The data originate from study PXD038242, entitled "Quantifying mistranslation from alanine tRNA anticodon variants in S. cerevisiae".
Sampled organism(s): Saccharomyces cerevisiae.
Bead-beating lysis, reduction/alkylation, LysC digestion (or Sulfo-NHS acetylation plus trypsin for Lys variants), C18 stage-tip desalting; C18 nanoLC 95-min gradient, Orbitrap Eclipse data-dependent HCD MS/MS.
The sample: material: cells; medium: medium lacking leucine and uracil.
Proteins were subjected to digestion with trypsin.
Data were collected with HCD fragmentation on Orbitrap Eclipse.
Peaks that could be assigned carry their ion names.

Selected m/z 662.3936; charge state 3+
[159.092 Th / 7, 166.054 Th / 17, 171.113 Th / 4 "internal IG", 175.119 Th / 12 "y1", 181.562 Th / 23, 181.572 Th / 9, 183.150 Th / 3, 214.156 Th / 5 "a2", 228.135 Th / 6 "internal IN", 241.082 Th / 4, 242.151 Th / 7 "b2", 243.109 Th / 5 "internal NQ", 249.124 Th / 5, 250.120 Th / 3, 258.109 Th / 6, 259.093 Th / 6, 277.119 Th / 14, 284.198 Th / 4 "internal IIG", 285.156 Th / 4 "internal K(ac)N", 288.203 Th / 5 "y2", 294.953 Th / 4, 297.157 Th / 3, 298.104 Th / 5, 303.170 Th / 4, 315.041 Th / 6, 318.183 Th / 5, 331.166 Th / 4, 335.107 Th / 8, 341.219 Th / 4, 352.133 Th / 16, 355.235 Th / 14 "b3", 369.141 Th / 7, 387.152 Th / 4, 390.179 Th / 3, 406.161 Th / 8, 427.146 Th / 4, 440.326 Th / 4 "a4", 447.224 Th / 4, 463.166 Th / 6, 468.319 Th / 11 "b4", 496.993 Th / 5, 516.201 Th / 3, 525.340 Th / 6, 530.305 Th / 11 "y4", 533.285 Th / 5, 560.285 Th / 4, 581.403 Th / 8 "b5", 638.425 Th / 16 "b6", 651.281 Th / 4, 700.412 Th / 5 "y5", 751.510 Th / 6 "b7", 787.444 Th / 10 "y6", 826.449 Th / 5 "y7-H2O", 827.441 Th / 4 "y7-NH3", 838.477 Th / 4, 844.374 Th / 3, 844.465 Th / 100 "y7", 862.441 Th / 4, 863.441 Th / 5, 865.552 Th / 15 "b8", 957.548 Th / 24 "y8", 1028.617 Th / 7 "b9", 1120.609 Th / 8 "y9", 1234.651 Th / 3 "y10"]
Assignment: K(ac)ALIIGINYIGSK(ac)NQLR, probability 0.90
Elemental formula: C90H153N25O25 | Mass error: +6.1 ppm | Explained intensity: 56% | Taxon: Saccharomyces cerevisiae | Observed mass: 1984.159 Da | Residues the ladder does not order: K1-A2, N14-Q15